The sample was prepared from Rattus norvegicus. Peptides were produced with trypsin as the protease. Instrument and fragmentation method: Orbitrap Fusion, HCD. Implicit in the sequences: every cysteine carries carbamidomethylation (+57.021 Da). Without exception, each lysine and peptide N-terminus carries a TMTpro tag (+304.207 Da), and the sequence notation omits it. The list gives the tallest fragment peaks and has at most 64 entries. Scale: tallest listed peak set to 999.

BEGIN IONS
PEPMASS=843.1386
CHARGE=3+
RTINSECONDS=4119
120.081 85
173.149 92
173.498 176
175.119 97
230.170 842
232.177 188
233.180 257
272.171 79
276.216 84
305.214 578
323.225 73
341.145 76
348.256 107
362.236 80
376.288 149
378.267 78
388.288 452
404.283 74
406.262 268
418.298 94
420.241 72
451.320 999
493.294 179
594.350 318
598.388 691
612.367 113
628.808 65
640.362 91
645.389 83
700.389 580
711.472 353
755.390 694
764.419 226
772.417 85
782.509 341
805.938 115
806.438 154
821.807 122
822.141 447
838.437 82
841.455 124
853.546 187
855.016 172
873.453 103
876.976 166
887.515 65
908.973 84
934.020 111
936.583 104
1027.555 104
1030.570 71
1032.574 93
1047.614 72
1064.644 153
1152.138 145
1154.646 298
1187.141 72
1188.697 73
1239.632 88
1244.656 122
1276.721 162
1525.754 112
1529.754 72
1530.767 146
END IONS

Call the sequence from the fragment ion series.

The neutral mass is 2526.394 Da for the 3+ precursor at m/z 843.1386.

The y series is read from the C-terminus and starts from water plus a proton (19.018):
y1 451.320: +432.302 = K(+304.21)
y2 598.388: +147.068 = F
y3 711.472: +113.084 = L/I
y4 782.509: +71.037 = A
y5 853.546: +71.037 = A
Mass difference, last y ion to MH+: 1673.86 = a gap (residues unknown)

b ions in order from the N-terminus, measured from a proton (1.007):
b1 406.262: +405.255 = T with the terminal +304.21
b2 493.294: +87.032 = S
b3 640.362: +147.068 = F
b4 755.390: +115.028 = D

Given the precursor mass, the b ion at 755.390 and the y ion at 853.546 break bonds that are 919.47 apart: a gap (residues unknown)

Putting the steps together: TSFD(919.47 Da)AALFK. This is not a full sequence. I and L are not distinguished.

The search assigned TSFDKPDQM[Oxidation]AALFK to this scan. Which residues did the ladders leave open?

K[TMTpro]PDQM[Oxidation] accounts for the 919.47 gap (calc. 919.476).
Calculated mass 2526.397 Da; observed 2526.394 Da.

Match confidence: secure, 99%
Matched peaks:
451.320	y1+
598.388	y2+
711.472	y3+
782.509	y4+
853.546	y5+
406.262	b1+
493.294	b2+
640.362	b3+
755.390	b4+
594.350	b5++
700.389	b7++
764.419	b8++
873.453	b10++
908.973	b11++
936.583	y6-CH4SO+
1064.644	y7-CH4SO+
1276.721	y9-CH4SO+
378.267	a1+
612.367	a3+
821.807	precursor-CH4SO+++
341.145	int. PDQ
645.389	int. DKP
120.081	F immonium
305.214	cleaved tag